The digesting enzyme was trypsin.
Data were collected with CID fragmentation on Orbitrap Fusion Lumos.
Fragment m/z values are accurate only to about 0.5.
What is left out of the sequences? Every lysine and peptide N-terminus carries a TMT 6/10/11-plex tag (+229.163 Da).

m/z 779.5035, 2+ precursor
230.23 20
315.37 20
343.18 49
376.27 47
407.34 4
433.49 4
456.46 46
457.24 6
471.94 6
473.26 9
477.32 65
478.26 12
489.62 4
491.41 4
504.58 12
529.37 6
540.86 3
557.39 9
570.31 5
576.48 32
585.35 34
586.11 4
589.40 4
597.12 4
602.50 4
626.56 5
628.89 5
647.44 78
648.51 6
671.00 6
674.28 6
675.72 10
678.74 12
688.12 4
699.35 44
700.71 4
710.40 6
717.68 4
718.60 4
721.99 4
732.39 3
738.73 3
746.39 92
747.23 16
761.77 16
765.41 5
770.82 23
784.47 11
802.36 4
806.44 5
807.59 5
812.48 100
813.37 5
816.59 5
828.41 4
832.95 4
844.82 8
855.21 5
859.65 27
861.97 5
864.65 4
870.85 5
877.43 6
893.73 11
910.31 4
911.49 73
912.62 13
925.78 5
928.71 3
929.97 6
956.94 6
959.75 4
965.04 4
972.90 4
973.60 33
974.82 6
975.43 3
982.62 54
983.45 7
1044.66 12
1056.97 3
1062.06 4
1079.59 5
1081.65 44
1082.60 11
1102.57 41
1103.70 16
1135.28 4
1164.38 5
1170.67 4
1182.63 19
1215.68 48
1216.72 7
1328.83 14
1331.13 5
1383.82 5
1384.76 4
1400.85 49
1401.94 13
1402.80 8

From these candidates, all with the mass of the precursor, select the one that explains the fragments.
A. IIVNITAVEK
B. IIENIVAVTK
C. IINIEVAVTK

IIENIVAVTK, listed as B.

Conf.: 0.99
Fragment matches: 315.37 is a1 | 343.18 is b1 | 376.27 is y1 | 456.46 is b2 | 477.32 is y2 | 478.26 is y2 M+1 | 557.39 is a3 | 576.48 is y3 | 585.35 is b3 | 647.44 is y4 | 648.51 is y4 M+1 | 699.35 is b4 | 746.39 is y5 | 747.23 is y5 M+1 | 784.47 is a5 | 812.48 is b5 | 813.37 is b5 M+1 | 859.65 is y6 | 911.49 is b6 | 912.62 is b6 M+1 | 973.60 is y7 | 982.62 is b7 | 983.45 is b7 M+1 | 1081.65 is b8 | 1082.60 is b8 M+1 | 1102.57 is y8 | 1103.70 is y8 M+1 | 1182.63 is b9 | 1215.68 is y9 | 1216.72 is y9 M+1